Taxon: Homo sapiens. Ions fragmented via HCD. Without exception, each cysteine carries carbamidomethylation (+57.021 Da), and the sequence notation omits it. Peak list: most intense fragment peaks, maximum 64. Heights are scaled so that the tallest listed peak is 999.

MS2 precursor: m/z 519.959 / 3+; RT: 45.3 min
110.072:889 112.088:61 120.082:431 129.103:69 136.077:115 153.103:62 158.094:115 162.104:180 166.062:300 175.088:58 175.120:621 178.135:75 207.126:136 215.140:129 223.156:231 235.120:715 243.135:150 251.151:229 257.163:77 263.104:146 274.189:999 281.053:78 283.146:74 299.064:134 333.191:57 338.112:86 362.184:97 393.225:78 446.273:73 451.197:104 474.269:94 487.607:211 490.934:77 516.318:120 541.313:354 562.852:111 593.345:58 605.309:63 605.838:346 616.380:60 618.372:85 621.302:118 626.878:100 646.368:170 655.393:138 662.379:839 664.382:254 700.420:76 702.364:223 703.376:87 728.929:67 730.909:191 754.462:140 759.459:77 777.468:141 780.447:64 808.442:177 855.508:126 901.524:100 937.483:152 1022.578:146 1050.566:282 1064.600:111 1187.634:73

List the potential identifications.
PHLEYFVRLEVR [near certain, 99%]

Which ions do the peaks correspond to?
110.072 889 immonium H
112.088 61 immonium R-NH3
120.082 431 immonium F
129.103 69 ?
136.077 115 immonium Y
153.103 62 ?
158.094 115 y1-NH3
162.104 180 ?
166.062 300 ?
175.088 58 ?
175.120 621 y1
178.135 75 ?
207.126 136 a2
215.140 129 int. LE-CO
223.156 231 int. HL-CO
235.120 715 b2
243.135 150 int. LE
251.151 229 int. HL
257.163 77 y2-NH3
263.104 146 ?
274.189 999 y2
281.053 78 ?
283.146 74 ?
299.064 134 ?
333.191 57 ?
338.112 86 ?
362.184 97 ?
393.225 78 ?
446.273 73 ?
451.197 104 ?
474.269 94 ?
487.607 211 y11³⁺
490.934 77 ?
516.318 120 y4
541.313 354 y8²⁺
562.852 111 ?
593.345 58 ?
605.309 63 ?
605.838 346 y9²⁺
616.380 60 ?
618.372 85 ?
621.302 118 ?
626.878 100 ?
646.368 170 ?
655.393 138 y5-NH3
662.379 839 y10²⁺
664.382 254 ?
700.420 76 ?
702.364 223 ?
703.376 87 ?
728.929 67 ?
730.909 191 y11²⁺
754.462 140 y6-NH3
759.459 77 ?
777.468 141 ?
780.447 64 ?
808.442 177 ?
855.508 126 ?
901.524 100 y7-NH3
937.483 152 ?
1022.578 146 ?
1050.566 282 ?
1064.600 111 y8-NH3
1187.634 73 ?